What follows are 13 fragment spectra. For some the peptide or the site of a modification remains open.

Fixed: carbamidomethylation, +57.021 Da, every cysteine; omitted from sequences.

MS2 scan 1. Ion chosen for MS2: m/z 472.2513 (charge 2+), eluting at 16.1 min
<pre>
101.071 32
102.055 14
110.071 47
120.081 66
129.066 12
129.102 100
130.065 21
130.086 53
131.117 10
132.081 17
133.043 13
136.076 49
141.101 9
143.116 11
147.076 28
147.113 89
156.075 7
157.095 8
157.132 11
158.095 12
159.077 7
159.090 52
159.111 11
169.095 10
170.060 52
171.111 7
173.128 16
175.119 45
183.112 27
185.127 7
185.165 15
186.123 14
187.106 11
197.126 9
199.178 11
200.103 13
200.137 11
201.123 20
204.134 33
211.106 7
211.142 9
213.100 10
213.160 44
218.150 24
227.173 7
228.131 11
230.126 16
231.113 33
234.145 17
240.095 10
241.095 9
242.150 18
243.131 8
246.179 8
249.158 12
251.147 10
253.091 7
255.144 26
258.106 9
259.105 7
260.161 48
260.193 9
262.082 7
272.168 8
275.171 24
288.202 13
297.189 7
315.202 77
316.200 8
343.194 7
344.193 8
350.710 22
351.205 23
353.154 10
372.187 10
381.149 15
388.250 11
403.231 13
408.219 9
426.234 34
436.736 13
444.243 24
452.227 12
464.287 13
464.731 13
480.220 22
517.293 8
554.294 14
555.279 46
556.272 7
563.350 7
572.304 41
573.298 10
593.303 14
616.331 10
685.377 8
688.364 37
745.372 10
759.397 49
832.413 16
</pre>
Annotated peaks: [(129.102, "y(1)-H2O"), (147.113, "y(1)"), (120.081, "immonium F"), (130.086, "y(1)-NH3"), (110.071, "immonium H"), (204.134, "y(2)"), (101.071, "immonium Q"), (351.205, "y(3)"), (480.220, "b(4)"), (350.710, "y(6)^2"), (381.149, "b(3)"), (186.123, "y(2)-H2O"), (593.303, "b(5)"), (464.287, "y(4)"), (452.227, "a(4)"), (187.106, "y(2)-NH3"), (353.154, "a(3)"), (563.350, "y(5)")]
First choice: DQHVLFGK (confidence 99%)
Calculated mass: 942.4923 Da | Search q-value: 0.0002 | Protein: A-kinase anchor protein 9 (AKAP9, Q99996) | Residues: 2275-2282 | Neutral mass: 942.488 Da

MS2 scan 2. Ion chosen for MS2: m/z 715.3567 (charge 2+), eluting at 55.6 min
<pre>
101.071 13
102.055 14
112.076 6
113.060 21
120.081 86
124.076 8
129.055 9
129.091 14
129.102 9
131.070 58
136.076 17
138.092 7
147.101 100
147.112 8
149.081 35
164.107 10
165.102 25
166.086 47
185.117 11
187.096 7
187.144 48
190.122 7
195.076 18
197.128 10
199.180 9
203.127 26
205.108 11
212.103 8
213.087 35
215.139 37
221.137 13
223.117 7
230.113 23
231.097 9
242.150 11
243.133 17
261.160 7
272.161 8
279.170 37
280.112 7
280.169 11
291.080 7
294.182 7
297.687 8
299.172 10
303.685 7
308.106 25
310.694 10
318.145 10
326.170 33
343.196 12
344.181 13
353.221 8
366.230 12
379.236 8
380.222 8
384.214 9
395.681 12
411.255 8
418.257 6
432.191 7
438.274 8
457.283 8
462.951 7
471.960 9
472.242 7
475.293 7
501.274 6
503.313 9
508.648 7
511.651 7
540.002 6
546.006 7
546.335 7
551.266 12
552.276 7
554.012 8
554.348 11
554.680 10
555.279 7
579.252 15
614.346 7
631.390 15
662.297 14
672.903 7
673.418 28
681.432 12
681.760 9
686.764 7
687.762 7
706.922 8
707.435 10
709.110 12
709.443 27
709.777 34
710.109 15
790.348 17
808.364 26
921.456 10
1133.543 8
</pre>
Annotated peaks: [(120.081, "immonium F"), (166.086, "y(1)"), (279.170, "y(2)"), (808.364, "b(7)"), (308.106, "b(2)"), (790.348, "b(7)-H2O"), (579.252, "b(5)"), (662.297, "b(6)-H2O"), (102.055, "immonium E"), (101.071, "immonium Q"), (551.266, "a(5)"), (921.456, "b(8)"), (380.222, "y(3)"), (261.160, "y(2)-H2O"), (280.112, "a(2)")]
First choice: FCTGLTQIETLF (confidence 99%)
Calculated mass: 1428.6959 Da | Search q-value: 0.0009 | Protein: Creatine kinase B-type (CKB, P12277) | Residues: 253-264 | Neutral mass: 1428.699 Da

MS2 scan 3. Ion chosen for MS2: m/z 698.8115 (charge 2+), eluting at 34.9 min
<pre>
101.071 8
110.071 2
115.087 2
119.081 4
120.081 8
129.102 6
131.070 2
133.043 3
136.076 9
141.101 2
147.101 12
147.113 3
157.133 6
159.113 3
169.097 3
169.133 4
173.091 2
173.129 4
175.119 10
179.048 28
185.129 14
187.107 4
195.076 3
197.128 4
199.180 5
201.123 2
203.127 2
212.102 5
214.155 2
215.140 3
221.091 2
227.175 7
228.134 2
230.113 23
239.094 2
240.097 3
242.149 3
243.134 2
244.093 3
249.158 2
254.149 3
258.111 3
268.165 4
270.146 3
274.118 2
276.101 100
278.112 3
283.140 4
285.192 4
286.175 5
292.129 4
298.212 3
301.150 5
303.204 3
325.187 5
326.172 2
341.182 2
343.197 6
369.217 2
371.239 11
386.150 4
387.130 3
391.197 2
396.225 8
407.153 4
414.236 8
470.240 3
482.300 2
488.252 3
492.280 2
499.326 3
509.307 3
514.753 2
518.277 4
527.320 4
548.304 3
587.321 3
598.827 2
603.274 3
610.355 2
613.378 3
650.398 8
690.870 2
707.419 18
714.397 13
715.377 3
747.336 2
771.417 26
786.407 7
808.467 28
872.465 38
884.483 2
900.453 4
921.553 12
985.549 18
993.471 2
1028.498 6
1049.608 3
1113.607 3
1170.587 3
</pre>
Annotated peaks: [(276.101, "y(2)"), (179.048, "y(1)"), (136.076, "immonium Y"), (101.071, "immonium Q"), (120.081, "immonium F"), (325.187, "int VQP"), (407.153, "b(4)"), (292.129, "int GSF"), (386.150, "y(3)-H2O"), (244.093, "int GGE"), (278.112, "b(3)"), (254.149, "int PVG"), (587.321, "int PVGSFV"), (133.043, "immonium C(cam)"), (603.274, "b(6)"), (488.252, "int PVGSF"), (387.130, "y(3)-NH3"), (221.091, "b(2)"), (993.471, "b(10)"), (274.118, "int GSF-H2O"), (391.197, "int VGSF"), (341.182, "int PVGS"), (747.336, "b(8)"), (326.172, "int EPV")]
First choice: YGGEPVGSFVQPC (confidence 99%)
Calculated mass: 1395.6129 Da | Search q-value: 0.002 | Protein: Glycogen debranching enzyme (AGL, P35573) | Residues: 596-608 | Neutral mass: 1395.608 Da

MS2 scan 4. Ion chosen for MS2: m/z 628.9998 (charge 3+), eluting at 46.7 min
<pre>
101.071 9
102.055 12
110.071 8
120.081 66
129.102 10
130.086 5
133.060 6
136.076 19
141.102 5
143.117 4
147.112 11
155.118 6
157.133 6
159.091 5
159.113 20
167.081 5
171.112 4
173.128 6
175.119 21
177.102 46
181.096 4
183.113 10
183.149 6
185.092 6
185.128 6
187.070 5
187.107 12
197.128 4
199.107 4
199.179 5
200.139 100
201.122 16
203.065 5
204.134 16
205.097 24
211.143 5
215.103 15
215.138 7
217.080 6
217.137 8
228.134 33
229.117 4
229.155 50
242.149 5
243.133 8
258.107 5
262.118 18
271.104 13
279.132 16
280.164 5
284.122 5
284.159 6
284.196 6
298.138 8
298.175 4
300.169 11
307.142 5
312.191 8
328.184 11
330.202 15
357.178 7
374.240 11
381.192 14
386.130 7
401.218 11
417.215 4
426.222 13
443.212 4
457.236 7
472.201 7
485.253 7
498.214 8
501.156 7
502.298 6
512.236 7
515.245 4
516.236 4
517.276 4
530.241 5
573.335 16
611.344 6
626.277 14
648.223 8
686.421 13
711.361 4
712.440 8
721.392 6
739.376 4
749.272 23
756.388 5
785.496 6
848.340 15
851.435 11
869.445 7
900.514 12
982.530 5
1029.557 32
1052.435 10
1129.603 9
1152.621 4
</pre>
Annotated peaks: [(1029.557, "y(10)"), (159.113, "y(3)^2"), (573.335, "y(6)"), (204.134, "y(2)"), (686.421, "y(7)"), (187.107, "y(2)-NH3"), (102.055, "immonium E"), (900.514, "y(9)"), (374.240, "y(4)"), (147.112, "y(1)"), (129.102, "y(1)-H2O"), (101.071, "immonium Q"), (217.080, "b(2)"), (502.298, "y(5)"), (785.496, "y(8)"), (130.086, "y(1)-NH3"), (756.388, "b(14)^2")]
First choice: SELNGKNIEDVIAQGIGK (confidence 90%)
Calculated mass: 1883.9953 Da | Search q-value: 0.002 | Protein: Large ribosomal subunit protein P2 (RPLP2, P05387) | Residues: 44-61 | Neutral mass: 1883.978 Da

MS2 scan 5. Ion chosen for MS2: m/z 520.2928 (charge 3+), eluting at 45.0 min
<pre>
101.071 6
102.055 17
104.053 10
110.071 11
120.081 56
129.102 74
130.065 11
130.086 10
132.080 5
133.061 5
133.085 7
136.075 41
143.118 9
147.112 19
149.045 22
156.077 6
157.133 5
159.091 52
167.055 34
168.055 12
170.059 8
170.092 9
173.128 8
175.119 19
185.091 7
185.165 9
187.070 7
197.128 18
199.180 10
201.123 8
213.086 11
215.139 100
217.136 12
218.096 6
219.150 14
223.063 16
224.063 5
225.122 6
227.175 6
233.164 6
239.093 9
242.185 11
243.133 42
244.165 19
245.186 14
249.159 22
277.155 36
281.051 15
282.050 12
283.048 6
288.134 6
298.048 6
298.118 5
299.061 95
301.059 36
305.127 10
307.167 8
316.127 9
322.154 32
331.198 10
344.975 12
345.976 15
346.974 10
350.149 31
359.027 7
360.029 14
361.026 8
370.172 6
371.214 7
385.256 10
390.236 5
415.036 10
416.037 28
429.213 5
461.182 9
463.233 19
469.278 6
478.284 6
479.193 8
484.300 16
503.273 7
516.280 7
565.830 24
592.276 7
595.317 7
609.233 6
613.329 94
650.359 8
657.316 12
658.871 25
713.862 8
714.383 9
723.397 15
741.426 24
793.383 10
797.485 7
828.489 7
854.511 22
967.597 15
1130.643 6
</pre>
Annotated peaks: -
First choice: no reliable match
Neutral mass: 1557.857 Da

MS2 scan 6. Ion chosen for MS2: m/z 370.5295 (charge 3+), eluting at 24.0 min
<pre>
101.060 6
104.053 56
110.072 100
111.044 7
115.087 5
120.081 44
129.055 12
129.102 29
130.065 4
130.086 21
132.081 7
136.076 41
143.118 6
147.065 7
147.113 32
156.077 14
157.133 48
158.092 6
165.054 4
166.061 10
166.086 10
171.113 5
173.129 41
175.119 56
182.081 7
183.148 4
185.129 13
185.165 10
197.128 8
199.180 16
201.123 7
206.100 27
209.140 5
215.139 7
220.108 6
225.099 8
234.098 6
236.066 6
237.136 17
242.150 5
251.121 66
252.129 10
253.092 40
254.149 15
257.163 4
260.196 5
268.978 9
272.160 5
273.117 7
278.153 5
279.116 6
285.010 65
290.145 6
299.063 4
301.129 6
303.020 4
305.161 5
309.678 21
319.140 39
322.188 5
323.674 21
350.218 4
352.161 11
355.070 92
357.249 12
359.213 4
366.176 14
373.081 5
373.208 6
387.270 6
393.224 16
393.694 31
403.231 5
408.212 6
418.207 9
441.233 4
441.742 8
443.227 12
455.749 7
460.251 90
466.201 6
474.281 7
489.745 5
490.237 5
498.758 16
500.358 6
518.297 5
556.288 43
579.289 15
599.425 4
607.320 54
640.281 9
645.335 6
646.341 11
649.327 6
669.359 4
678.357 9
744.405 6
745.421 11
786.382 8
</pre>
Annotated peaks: [(110.072, "immonium H"), (136.076, "immonium Y"), (319.140, "y(2)"), (579.289, "b(5)"), (366.176, "b(3)"), (418.207, "y(3)"), (201.123, "a(2)"), (182.081, "y(1)"), (455.749, "b(8)-H2O^2"), (744.405, "y(6)"), (645.335, "y(5)"), (301.129, "y(2)-H2O"), (290.145, "b(5)^2"), (490.237, "y(8)-NH3^2"), (489.745, "y(8)-H2O^2"), (441.233, "y(7)^2")]
First choice: LDHVNIVHY (confidence 98%)
Calculated mass: 1108.5665 Da | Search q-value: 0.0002 | Protein: Interferon-induced, double-stranded RNA-activated protein kinase (EIF2AK2, P19525) | Residues: 315-323 | Neutral mass: 1108.567 Da

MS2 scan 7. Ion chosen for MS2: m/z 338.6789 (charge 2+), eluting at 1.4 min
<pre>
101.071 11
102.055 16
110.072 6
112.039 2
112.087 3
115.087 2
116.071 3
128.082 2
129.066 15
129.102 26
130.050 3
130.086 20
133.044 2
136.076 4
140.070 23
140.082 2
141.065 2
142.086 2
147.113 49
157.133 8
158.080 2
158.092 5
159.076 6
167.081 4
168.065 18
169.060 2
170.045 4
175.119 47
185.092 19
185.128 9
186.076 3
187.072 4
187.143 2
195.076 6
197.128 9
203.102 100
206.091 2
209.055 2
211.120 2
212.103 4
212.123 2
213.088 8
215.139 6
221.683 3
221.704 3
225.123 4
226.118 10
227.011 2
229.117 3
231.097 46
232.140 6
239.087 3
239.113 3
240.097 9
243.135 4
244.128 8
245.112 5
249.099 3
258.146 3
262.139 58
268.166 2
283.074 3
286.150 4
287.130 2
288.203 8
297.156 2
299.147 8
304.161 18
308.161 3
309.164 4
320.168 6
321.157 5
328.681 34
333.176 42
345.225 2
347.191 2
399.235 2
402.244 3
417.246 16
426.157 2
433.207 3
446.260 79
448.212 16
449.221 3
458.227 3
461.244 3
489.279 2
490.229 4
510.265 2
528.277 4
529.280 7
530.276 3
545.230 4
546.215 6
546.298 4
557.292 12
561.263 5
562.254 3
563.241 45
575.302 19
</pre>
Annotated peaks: [(175.119, "y(1)"), (102.055, "a(1)"), (159.076, "a(2)"), (232.140, "y(2)"), (158.092, "y(1)-NH3"), (187.072, "b(2)"), (546.298, "y(6)"), (112.087, "immonium R-NH3"), (402.244, "y(4)"), (489.279, "y(5)"), (345.225, "y(3)"), (169.060, "b(2)-H2O")]
First choice: EGSGLGR with an M+1 precursor (confidence 85%)
Calculated mass: 674.3348 Da | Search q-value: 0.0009 | Neutral mass: 675.343 Da (M+1 peak)

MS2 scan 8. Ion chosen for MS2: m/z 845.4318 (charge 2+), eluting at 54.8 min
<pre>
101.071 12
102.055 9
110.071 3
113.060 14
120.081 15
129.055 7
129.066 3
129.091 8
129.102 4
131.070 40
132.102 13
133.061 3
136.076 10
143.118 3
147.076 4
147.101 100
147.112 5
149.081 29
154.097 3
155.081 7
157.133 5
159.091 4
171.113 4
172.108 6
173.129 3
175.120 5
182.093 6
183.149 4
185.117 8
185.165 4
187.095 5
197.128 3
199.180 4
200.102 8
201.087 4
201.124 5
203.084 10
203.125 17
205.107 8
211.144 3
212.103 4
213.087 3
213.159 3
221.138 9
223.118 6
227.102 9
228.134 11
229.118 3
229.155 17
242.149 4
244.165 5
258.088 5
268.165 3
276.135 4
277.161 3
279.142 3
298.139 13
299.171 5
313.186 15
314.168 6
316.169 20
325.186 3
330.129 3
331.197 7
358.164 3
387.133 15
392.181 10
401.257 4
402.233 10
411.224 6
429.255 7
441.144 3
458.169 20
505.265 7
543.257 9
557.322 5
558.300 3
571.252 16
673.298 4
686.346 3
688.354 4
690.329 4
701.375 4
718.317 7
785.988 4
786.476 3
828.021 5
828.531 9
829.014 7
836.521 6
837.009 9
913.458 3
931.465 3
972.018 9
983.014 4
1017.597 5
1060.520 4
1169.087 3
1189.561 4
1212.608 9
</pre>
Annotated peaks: [(316.169, "b(3)"), (313.186, "y(3)-H2O"), (132.102, "y(1)"), (101.071, "immonium Q"), (203.084, "b(2)"), (102.055, "immonium E"), (429.255, "b(4)"), (331.197, "y(3)"), (314.168, "y(3)-NH3"), (401.257, "a(4)"), (1060.520, "b(10)"), (688.354, "b(6)"), (1189.561, "b(11)"), (913.458, "b(9)-H2O"), (931.465, "b(9)")]
First choice: MALIQMGSVEEAVQAL (confidence 90%)
Calculated mass: 1688.8477 Da | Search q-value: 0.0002 | Protein: Polypyrimidine tract-binding protein 1 (PTBP1, P26599) | Residues: 519-534 | Neutral mass: 1688.849 Da

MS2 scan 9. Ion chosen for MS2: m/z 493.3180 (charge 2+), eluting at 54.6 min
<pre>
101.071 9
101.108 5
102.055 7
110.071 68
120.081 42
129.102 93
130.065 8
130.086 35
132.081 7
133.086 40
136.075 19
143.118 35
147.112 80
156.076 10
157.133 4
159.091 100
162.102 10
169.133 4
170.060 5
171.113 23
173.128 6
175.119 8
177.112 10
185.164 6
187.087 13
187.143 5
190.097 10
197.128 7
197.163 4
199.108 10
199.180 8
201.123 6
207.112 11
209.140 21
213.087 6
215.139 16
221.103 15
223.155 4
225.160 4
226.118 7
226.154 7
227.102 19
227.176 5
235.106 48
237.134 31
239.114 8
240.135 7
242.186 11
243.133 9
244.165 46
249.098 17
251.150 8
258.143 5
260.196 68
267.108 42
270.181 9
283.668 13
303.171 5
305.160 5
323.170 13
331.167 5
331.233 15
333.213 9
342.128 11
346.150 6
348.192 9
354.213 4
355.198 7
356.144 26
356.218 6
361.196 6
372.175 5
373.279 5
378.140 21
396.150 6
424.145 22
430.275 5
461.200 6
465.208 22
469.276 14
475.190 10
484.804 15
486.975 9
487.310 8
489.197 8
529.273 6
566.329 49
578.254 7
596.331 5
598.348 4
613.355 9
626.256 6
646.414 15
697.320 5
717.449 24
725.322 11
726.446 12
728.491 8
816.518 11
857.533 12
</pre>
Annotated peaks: [(129.102, "y(1)-H2O"), (147.112, "y(1)"), (260.196, "y(2)"), (130.086, "y(1)-NH3"), (484.804, "prec-NH3^2"), (857.533, "y(7)"), (242.186, "y(2)-H2O"), (613.355, "b(5)"), (728.491, "y(6)"), (102.055, "immonium E"), (240.135, "b(2)-H2O"), (258.143, "b(2)"), (101.108, "a(1)"), (373.279, "y(3)"), (596.331, "b(5)-NH3")]
First choice: KEEILLIK (confidence 65%)
Neutral mass: 984.621 Da

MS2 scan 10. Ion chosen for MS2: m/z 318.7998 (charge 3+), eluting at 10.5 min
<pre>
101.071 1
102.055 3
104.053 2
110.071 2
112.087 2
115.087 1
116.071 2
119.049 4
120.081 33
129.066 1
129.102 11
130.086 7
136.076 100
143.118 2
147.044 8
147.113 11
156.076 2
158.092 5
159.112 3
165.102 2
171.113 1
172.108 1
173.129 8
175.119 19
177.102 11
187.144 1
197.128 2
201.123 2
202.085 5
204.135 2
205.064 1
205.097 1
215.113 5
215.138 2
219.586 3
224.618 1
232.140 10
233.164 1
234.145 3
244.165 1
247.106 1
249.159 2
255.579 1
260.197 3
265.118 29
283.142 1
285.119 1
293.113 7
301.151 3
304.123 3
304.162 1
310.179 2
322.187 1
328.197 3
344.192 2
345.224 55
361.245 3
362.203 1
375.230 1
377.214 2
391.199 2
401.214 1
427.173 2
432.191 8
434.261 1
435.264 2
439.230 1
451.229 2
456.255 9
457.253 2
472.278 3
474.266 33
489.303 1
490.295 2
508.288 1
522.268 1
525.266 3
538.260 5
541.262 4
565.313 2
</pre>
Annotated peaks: [(175.119, "y(1)"), (158.092, "y(1)-NH3"), (102.055, "immonium E"), (427.173, "y(7)^2"), (112.087, "immonium R-NH3"), (401.214, "y(3)"), (244.165, "a(3)"), (304.162, "y(2)"), (285.119, "y(7)^3")]
First choice: TGLEDPER and a calcium ion in place of two protons (+37.947 Da), position not fixed by the fragments (confidence 35%)
Neutral mass: 953.378 Da

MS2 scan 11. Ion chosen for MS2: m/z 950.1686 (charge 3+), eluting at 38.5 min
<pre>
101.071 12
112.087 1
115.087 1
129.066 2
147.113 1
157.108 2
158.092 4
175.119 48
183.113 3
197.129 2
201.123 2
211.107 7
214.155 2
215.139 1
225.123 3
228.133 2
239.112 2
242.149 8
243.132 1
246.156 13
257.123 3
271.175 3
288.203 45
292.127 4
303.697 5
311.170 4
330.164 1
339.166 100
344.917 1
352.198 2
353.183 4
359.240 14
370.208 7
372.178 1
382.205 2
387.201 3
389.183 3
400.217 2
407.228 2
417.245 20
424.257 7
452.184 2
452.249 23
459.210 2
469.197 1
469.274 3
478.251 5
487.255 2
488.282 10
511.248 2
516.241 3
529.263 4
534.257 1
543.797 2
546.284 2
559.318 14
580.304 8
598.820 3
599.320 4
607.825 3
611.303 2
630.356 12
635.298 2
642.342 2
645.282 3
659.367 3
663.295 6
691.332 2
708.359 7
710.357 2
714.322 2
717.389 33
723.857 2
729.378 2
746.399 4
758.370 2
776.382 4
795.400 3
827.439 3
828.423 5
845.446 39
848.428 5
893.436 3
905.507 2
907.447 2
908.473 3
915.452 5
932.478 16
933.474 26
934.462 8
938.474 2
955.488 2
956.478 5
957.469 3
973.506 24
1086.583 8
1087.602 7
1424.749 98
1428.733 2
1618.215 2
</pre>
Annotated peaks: [(175.119, "y(1)"), (288.203, "y(2)"), (973.506, "b(8)"), (359.240, "y(3)"), (1086.583, "b(9)"), (956.478, "b(8)-NH3"), (478.251, "b(8)-H2O^2"), (158.092, "y(1)-NH3"), (645.282, "b(5)"), (387.201, "b(3)"), (827.439, "b(14)-H2O^2"), (516.241, "b(4)"), (271.175, "y(2)-NH3"), (955.488, "b(8)-H2O"), (543.797, "b(9)^2"), (758.370, "b(6)"), (905.507, "b(15)-H2O^2"), (487.255, "b(8)^2"), (157.108, "y(1)-H2O"), (372.178, "int EEL"), (112.087, "immonium R-NH3")]
First choice: LLCEELKSLLDFLPREGGAEESAIR with an M+3 precursor (confidence 55%)
Neutral mass: 2847.484 Da (M+3 peak)

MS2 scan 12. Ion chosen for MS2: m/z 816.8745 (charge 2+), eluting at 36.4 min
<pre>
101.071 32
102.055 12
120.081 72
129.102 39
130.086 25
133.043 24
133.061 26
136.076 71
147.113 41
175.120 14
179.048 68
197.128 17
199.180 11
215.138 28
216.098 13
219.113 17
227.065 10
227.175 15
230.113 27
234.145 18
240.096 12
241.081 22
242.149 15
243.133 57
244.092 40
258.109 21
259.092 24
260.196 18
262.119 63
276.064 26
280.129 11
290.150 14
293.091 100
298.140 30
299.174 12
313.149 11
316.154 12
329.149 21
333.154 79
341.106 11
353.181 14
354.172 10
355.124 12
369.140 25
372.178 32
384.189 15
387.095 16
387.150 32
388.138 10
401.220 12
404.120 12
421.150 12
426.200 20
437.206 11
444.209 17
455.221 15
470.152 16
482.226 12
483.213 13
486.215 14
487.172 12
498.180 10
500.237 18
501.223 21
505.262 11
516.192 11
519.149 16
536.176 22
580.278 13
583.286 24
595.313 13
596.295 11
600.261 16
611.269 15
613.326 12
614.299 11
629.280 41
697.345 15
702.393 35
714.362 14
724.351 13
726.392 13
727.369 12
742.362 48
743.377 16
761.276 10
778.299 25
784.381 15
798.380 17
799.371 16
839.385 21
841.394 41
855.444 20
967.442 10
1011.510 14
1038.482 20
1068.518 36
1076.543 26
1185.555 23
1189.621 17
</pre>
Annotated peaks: [(293.091, "y(2)"), (179.048, "y(1)"), (243.133, "b(2)"), (742.362, "b(6)"), (629.280, "b(5)"), (101.071, "immonium Q"), (372.178, "b(3)"), (387.150, "int EEQ"), (215.138, "a(2)"), (276.064, "y(2)-NH3"), (369.140, "int EEQ-H2O"), (778.299, "y(6)"), (133.043, "immonium C(cam)"), (536.176, "y(4)"), (501.223, "b(4)"), (855.444, "b(7)"), (500.237, "int EEQI"), (519.149, "y(4)-NH3"), (611.269, "b(5)-H2O"), (714.362, "a(6)"), (486.215, "int LEDQ"), (483.213, "b(4)-H2O"), (724.351, "b(6)-H2O"), (421.150, "y(3)"), (404.120, "y(3)-NH3"), (102.055, "immonium E"), (516.192, "int EEEQ"), (761.276, "y(6)-NH3"), (354.172, "b(3)-H2O")]
First choice: LEEEQIILEDQNC (confidence 99%)
Calculated mass: 1631.7349 Da | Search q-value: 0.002 | Protein: Myosin-9 (MYH9, P35579) | Residues: 976-988 | Neutral mass: 1631.734 Da

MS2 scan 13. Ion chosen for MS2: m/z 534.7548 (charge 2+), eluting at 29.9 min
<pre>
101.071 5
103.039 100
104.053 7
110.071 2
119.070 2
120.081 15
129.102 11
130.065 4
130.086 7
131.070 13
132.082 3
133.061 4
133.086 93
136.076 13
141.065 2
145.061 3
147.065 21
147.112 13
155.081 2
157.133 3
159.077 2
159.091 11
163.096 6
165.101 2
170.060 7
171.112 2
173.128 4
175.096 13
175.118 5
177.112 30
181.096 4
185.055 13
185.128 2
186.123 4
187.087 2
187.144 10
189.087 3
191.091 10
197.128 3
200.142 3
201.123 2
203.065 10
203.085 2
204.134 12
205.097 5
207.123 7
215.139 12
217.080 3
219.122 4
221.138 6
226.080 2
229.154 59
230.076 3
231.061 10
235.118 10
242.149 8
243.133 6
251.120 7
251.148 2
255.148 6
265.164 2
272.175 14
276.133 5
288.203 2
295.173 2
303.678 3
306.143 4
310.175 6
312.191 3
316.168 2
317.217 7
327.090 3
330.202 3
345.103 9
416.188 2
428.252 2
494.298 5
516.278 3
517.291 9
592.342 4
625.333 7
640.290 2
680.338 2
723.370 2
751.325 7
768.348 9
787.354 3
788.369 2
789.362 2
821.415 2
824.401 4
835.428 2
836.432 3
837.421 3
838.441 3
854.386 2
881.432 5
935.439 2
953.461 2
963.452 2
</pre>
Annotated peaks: [(147.112, "y(1)"), (136.076, "immonium Y"), (129.102, "y(1)-H2O"), (231.061, "b(2)"), (203.065, "a(2)"), (345.103, "b(3)"), (104.053, "immonium M"), (625.333, "y(5)"), (130.086, "y(1)-NH3"), (310.175, "y(2)"), (494.298, "y(4)"), (838.441, "y(7)"), (327.090, "b(3)-H2O"), (953.461, "y(8)"), (821.415, "y(7)-NH3")]
First choice: DDNVMALYK (confidence 90%)
Calculated mass: 1067.4957 Da | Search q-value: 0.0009 | Protein: Maternal embryonic leucine zipper kinase (MELK, Q14680) | Residues: 211-219 | Neutral mass: 1067.495 Da

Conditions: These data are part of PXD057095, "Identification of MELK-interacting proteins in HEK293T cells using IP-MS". Sample from Homo sapiens. Sample conditions: strain: HEK293T; material: cell lysate; extract: anti-FLAG immunoprecipitate, 3×FLAG peptide eluate; time: 48 h after transfection. Proteins were cut into peptides with trypsin. Data were collected with HCD fragmentation on Q Exactive HF.